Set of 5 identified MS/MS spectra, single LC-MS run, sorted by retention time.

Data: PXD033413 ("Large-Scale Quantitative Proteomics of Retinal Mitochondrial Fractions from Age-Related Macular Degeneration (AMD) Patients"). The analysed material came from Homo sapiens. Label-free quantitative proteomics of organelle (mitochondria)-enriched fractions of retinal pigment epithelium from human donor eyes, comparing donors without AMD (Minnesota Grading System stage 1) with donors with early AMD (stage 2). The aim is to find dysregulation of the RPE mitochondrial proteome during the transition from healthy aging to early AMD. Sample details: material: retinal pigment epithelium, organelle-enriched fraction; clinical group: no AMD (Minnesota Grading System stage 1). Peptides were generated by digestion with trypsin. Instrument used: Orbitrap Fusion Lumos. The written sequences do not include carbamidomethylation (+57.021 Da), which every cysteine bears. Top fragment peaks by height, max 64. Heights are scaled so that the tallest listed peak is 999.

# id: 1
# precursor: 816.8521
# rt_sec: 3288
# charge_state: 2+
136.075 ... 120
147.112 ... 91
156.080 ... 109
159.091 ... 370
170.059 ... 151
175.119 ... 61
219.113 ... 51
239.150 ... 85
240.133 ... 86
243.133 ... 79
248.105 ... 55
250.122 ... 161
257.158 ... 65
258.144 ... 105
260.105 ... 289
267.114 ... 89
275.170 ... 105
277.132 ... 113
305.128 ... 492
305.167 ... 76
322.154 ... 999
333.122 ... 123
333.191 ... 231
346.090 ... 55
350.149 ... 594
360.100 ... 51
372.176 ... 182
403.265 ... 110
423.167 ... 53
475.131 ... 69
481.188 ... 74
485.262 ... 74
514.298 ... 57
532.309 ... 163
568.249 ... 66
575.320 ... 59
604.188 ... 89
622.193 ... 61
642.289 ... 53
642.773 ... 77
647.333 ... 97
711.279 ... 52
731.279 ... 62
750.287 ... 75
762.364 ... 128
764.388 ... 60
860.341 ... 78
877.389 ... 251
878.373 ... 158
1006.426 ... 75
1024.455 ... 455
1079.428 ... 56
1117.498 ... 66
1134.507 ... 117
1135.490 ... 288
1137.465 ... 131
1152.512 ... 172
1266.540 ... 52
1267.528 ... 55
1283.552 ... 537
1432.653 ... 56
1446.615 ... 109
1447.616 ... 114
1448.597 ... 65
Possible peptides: {"WYMQFDDDEKQK": "99%"}
Error: -1.8 ppm; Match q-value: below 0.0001
Peak identities: 136.075: imm Y, 147.112: y1, 159.091: imm W, 257.158: y2-H2O, 258.144: y2-NH3, 260.105: int(MQ), 275.170: y2, 322.154: a2, 346.090: int(DDD), 350.149: b2, 360.100: int(DDE), 403.265: y3, 423.167: int(YMQ), 475.131: int(DDDE), 481.188: b3, 514.298: y4-H2O, 532.309: y4, 568.249: y9-NH3^2, 647.333: y5, 762.364: y6, 877.389: y7, 1024.455: y8, 1134.507: y9-H2O, 1135.490: y9-NH3, 1152.512: y9, 1283.552: y10, 1446.615: y11, 1447.616: y11 isotope

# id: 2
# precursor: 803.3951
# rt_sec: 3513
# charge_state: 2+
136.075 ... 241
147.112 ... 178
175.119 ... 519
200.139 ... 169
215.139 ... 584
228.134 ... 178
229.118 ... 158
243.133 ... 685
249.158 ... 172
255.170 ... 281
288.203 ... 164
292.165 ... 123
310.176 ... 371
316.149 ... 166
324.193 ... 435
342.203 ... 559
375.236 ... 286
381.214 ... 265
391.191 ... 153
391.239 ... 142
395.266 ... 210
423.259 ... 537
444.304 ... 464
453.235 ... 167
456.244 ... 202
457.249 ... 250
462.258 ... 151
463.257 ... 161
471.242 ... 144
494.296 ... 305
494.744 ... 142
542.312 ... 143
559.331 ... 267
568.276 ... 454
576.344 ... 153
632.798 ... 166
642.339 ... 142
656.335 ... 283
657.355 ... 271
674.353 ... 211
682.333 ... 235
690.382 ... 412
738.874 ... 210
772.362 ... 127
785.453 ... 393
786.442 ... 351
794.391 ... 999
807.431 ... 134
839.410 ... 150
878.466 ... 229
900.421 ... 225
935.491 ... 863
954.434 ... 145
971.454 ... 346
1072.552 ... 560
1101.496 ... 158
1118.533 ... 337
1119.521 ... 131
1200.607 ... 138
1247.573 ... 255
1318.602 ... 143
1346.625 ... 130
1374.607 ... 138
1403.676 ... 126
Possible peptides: {"ELVEFAQDDDRLR": "99%"}
Error: -2.4 ppm; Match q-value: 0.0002
Peak identities: 175.119: y1, 215.139: a2, 229.118: int(VE), 243.133: b2, 288.203: y2, 324.193: b3-H2O, 342.203: b3, 444.304: y3, 453.235: b4-H2O, 471.242: b4, 494.744: y8^2, 559.331: y4, 568.276: y9^2, 632.798: y10^2, 674.353: y5, 682.333: y11^2, 738.874: y12^2, 772.362: y6-NH3, 794.391: precursor-H2O^2, 900.421: y7-NH3, 971.454: y8-NH3, 1247.573: y10-NH3, 1346.625: y11-NH3
Further peaks fit a co-eluting peptide: MTGSEFDFEEMKR (2+, m/z 803.85): 839.410: y6, 954.434: y7, 1101.496: y8, 1374.607: y11

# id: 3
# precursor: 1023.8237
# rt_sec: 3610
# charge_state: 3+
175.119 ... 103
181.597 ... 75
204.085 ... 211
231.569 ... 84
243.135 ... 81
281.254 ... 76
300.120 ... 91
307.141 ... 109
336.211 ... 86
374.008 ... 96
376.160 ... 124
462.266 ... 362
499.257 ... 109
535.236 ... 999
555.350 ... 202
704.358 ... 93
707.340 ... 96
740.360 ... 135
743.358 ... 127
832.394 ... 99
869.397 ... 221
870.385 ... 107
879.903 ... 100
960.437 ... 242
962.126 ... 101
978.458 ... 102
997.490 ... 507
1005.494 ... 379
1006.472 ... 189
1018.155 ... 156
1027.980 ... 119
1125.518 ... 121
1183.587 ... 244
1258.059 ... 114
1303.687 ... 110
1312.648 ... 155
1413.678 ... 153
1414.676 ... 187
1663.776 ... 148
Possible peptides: {"KLLEAHEEQNVDSYTESVKEYDSISR": "90%"}
Error: -2.7 ppm; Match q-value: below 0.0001
Peak identities: 175.119: y1, 243.135: int(LE), 462.266: y4, 499.257: y8^2, 555.350: b5, 707.340: y12^2, 740.360: y6, 832.394: y14^2, 869.397: y7, 978.458: b17-H2O^2, 997.490: y8, 1018.155: precursor-NH3^3, 1027.980: b18-H2O^2, 1183.587: y10, 1258.059: y21^2, 1312.648: y11, 1413.678: y12, 1414.676: y12 isotope, 1663.776: y14

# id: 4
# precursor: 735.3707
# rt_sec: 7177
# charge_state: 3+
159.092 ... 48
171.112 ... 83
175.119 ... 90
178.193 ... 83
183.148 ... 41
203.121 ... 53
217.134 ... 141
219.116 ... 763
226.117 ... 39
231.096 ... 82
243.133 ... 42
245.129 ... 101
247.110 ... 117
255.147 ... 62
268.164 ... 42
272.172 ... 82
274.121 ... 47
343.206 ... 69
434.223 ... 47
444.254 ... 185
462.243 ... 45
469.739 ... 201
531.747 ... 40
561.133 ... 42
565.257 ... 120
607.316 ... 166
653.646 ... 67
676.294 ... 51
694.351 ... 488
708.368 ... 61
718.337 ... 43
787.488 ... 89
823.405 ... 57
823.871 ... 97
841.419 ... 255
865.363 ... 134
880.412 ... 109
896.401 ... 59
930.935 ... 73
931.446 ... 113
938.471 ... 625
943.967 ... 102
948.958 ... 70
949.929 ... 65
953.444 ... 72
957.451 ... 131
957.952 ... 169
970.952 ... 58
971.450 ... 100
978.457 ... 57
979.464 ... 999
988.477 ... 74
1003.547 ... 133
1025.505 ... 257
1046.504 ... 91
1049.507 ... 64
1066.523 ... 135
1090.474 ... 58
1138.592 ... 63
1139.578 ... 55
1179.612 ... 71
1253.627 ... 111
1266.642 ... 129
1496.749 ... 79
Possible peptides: {"LGFGSFVDKDISPFSYTAPR": "99%"}
Error: -2.1 ppm; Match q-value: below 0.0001
Peak identities: 171.112: b2, 175.119: y1, 217.134: int(PF-CO), 245.129: int(PF), 255.147: y2-NH3, 272.172: y2, 343.206: y3, 444.254: y4, 462.243: b5, 469.739: y8^2, 607.316: y5, 694.351: y6, 708.368: b7, 823.405: b8, 841.419: y7, 931.446: b17^2, 938.471: y8, 943.967: y17^2, 957.952: b18-H2O^2, 1025.505: y9, 1049.507: b10-NH3, 1066.523: b10, 1138.592: y10, 1179.612: b11, 1253.627: y11, 1266.642: b12, 1496.749: y13

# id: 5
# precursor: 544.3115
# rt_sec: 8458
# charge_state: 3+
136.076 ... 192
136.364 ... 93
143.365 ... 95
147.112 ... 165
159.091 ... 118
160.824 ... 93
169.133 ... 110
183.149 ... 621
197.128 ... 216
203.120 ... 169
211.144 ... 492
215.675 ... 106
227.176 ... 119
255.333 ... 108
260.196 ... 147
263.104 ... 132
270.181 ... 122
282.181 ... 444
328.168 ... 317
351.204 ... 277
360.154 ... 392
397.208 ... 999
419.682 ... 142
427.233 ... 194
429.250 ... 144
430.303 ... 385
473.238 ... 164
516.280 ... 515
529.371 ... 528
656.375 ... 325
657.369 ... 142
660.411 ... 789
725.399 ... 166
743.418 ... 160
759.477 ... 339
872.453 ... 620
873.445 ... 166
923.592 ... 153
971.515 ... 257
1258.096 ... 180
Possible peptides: {"KLWDISEVMVGLLK": "99%"}
Error: -2.3 ppm; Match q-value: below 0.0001
Peak identities: 147.112: y1, 159.091: imm W, 260.196: y2, 270.181: int(VGL), 430.303: y4, 529.371: y5, 656.375: b5, 660.411: y6, 725.399: b6-H2O, 743.418: b6, 759.477: y7, 872.453: b7, 971.515: b8